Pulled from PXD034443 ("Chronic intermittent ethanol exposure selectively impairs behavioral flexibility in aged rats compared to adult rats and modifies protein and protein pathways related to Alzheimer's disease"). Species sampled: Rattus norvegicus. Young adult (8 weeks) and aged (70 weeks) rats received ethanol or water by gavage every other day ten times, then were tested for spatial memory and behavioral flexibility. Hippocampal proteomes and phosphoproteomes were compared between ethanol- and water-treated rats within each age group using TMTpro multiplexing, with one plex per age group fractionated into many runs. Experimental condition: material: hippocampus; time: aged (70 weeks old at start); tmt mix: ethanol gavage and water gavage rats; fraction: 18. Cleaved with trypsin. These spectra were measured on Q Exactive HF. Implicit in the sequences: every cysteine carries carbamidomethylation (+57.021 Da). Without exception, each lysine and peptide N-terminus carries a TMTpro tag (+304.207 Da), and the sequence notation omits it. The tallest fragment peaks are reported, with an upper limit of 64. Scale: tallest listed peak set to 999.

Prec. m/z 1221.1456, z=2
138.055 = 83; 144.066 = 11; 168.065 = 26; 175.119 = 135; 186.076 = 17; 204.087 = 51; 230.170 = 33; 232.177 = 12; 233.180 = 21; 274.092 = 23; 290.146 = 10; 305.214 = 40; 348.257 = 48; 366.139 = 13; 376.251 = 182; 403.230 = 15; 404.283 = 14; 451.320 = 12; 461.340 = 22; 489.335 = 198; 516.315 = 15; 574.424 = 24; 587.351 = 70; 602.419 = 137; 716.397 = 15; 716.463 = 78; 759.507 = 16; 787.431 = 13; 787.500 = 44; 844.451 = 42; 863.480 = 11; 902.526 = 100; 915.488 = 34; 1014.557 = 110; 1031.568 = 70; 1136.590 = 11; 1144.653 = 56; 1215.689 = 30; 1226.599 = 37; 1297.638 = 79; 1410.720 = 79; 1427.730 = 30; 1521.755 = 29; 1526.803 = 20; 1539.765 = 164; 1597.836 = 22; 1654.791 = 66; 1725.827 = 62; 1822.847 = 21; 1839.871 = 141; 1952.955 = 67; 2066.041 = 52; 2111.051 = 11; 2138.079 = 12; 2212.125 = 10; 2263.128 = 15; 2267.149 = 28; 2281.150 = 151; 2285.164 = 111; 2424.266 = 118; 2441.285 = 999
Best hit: ALINADELAN(-nh3)DVAGAEALLDR
Match confidence: 75%
Measured neutral mass: 2440.277 Da
Labelled peaks:
138.055 = 83 = ?; 144.066 = 11 = ?; 168.065 = 26 = ?; 175.119 = 135 = y1; 186.076 = 17 = ?; 204.087 = 51 = ?; 230.170 = 33 = ?; 232.177 = 12 = ?; 233.180 = 21 = ?; 274.092 = 23 = ?; 290.146 = 10 = y2; 305.214 = 40 = tag ion; 348.257 = 48 = a1; 366.139 = 13 = ?; 376.251 = 182 = b1; 403.230 = 15 = y3; 404.283 = 14 = ?; 451.320 = 12 = ?; 461.340 = 22 = a2; 489.335 = 198 = b2; 516.315 = 15 = y4; 574.424 = 24 = a3; 587.351 = 70 = y5; 602.419 = 137 = b3; 716.397 = 15 = y6; 716.463 = 78 = b4; 759.507 = 16 = a5; 787.431 = 13 = y7; 787.500 = 44 = b5; 844.451 = 42 = y8; 863.480 = 11 = ?; 902.526 = 100 = b6; 915.488 = 34 = y9; 1014.557 = 110 = y10; 1031.568 = 70 = b7; 1136.590 = 11 = ?; 1144.653 = 56 = b8; 1215.689 = 30 = b9; 1226.599 = 37 = y12; 1297.638 = 79 = y13; 1410.720 = 79 = y14; 1427.730 = 30 = b11; 1521.755 = 29 = y15-H2O; 1526.803 = 20 = b12; 1539.765 = 164 = y15; 1597.836 = 22 = b13; 1654.791 = 66 = y16; 1725.827 = 62 = y17; 1822.847 = 21 = y18-NH3; 1839.871 = 141 = y18; 1952.955 = 67 = y19; 2066.041 = 52 = y20; 2111.051 = 11 = ?; 2138.079 = 12 = ?; 2212.125 = 10 = ?; 2263.128 = 15 = ?; 2267.149 = 28 = ?; 2281.150 = 151 = ?; 2285.164 = 111 = ?; 2424.266 = 118 = ?; 2441.285 = 999 = parent